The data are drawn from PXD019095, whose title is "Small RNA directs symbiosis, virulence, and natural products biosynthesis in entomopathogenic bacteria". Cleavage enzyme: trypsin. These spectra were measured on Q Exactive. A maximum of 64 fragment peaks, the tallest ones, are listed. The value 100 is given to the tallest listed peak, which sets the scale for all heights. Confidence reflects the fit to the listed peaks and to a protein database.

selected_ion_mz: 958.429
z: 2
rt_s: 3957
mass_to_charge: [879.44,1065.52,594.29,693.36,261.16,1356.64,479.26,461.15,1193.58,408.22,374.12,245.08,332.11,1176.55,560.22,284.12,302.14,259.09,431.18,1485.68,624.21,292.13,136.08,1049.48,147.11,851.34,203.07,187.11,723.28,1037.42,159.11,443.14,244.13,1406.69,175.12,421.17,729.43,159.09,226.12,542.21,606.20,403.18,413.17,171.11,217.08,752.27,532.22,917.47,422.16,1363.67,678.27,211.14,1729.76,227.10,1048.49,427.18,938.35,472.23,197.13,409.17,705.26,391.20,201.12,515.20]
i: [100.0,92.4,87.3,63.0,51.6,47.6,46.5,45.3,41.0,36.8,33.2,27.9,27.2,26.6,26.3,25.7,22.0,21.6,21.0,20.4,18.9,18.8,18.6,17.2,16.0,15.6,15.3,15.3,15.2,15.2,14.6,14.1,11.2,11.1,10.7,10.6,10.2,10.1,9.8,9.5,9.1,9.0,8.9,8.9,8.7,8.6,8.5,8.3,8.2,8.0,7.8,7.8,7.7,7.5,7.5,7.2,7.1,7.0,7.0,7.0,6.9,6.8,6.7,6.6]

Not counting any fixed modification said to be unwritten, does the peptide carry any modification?
No, none to report.

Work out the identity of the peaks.
879.44 = y7 | 1065.52 = y8 | 594.29 = y5 | 693.36 = y6 | 261.16 = y2 | 1356.64 = y10 | 479.26 = y4 | 461.15 = internal-SDEE | 1193.58 = y9 | 408.22 = y3 | 374.12 = internal-DEE | 245.08 = internal-DE | 332.11 = internal-SDE | 1176.55 = y9-NH3 | 560.22 = b5 | 284.12 = b3-H2O | 302.14 = b3 | 259.09 = internal-EE | 431.18 = b4 | 1485.68 = y11 | 292.13 = internal-YQ | 136.08 = imm. Y | 147.11 = y1 | 851.34 = b7 | 203.07 = internal-SD | 187.11 = b2 | 723.28 = b6 | 1037.42 = b8 | 159.11 = a2 | 244.13 = y2-NH3 | 421.17 = internal-EYQ | 159.09 = imm. W | 542.21 = b5-H2O | 403.18 = a4 | 413.17 = b4-H2O | 217.08 = internal-DE-CO | 532.22 = a5 | 422.16 = internal-EEY | 1729.76 = y13 | 1048.49 = y8-NH3 | 472.23 = internal-WVDA | 391.20 = y3-NH3

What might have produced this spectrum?
1) VSDEEYQWWVDAFNK (confidence 99%)

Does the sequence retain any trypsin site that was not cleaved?
None present.

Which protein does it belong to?
Tripartite tricarboxylate transporter substrate binding protein (GPY51_20350, A0A6L9JW36), residues 264 to 278.